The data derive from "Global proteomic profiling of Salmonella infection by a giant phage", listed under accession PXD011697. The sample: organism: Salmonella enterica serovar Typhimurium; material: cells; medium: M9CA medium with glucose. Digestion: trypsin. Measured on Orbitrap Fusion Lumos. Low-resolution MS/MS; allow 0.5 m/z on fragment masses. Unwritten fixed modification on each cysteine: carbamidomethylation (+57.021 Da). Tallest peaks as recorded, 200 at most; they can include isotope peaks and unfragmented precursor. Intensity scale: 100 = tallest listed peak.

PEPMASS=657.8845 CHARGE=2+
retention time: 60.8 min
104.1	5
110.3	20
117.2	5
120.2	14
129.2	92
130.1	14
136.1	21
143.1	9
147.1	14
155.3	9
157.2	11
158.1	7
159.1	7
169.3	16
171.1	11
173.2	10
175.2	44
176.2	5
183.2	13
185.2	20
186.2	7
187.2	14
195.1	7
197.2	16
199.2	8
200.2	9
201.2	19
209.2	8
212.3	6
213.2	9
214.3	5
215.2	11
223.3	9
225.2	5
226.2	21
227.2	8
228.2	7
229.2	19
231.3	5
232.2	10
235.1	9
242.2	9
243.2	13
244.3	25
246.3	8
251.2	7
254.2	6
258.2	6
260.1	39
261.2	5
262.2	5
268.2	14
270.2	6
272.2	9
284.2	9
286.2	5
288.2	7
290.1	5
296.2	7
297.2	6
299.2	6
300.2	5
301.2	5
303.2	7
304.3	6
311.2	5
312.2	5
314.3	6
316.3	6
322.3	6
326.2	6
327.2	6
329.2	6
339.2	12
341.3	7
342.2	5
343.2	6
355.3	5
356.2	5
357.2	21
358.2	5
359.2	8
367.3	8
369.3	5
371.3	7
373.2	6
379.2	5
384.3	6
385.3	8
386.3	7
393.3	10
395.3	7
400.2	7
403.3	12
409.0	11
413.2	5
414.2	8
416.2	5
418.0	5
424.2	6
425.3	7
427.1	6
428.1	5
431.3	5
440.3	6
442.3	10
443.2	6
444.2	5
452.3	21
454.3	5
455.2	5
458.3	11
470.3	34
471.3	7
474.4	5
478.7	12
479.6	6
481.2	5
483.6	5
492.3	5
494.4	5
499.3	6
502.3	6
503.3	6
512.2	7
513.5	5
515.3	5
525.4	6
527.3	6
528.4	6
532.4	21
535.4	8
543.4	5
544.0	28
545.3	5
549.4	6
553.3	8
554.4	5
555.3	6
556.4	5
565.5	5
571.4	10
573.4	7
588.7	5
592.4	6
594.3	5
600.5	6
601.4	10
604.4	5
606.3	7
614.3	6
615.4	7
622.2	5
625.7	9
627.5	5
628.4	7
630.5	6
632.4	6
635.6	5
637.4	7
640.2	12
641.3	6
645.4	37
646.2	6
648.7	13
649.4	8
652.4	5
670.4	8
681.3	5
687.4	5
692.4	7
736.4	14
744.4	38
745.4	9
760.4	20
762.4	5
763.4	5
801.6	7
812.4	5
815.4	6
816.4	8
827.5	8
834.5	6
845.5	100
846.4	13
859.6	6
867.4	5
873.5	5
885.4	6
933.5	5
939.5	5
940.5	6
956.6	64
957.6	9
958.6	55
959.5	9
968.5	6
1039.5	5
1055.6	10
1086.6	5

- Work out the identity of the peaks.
  175.2 y1 +R; 290.1 y2 +D; 403.3 y3 +L; 532.4 y4 +E; 645.4 y5 +I; 744.4 y6 +V; 845.5 y7 +T; 958.6 y8 +L; 544.0 y9^2 +K; 601.4 y10^2 +D; 229.2 b2 +LD; 357.2 b3 +K; 470.3 b4 +L; 571.4 b5 +T; 670.4 b6 +V; 157.2 y1-H2O; 385.3 y3-H2O; 515.3 y4-NH3; 628.4 y5-NH3; 827.5 y7-H2O; 339.2 b3-H2O; 452.3 b4-H2O; 553.3 b5-H2O; 652.4 b6-H2O; 201.2 a2; 329.2 a3; 442.3 a4; 358.2 b3 13C; 471.3 b4 13C; 646.2 y5 13C; 745.4 y6 13C; 846.4 y7 13C; 959.5 y8 13C

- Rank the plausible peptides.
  {"LDKLTVIELDR": "99%"}